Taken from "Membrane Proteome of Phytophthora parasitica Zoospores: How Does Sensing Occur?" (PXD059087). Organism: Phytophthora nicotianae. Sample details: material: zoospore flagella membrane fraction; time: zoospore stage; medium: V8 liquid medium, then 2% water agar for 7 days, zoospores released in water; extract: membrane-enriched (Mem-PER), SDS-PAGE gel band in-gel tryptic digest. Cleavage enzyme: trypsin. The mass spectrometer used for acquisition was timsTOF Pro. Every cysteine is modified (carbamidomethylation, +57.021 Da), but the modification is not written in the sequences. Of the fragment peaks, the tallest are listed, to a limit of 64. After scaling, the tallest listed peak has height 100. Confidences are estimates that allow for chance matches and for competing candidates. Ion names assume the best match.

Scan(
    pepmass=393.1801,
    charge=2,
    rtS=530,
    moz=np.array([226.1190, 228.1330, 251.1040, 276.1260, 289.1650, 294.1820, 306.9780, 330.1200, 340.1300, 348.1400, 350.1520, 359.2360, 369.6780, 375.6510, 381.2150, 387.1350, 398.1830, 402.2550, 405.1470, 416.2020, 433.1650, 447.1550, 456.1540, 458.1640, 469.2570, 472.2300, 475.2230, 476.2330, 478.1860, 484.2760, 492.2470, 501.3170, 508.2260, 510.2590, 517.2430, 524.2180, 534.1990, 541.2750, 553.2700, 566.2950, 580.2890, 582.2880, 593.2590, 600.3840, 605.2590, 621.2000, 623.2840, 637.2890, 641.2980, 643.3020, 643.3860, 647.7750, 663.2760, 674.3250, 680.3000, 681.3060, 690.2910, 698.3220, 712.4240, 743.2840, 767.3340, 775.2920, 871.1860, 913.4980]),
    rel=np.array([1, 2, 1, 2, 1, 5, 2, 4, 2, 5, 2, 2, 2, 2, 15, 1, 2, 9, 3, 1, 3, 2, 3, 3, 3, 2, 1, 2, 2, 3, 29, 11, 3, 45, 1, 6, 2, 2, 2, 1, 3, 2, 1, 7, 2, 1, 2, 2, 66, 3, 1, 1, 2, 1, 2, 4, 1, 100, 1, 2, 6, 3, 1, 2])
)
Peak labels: y6 = 698.3220, y5 = 641.2980, y4 = 510.2590, y4-18 = 492.2470, y3 = 381.2150, y2 = 294.1820, b4 = 405.1470, y5-18 = 623.2840, b4-18 = 387.1350
Possible peptides:
1. SGMESFK: almost certain
Calculated monoisotopic mass: 784.3425 Da
Intensity explained: 65%
Observed mass: 784.346 Da
Order not shown by the fragments: F6-K7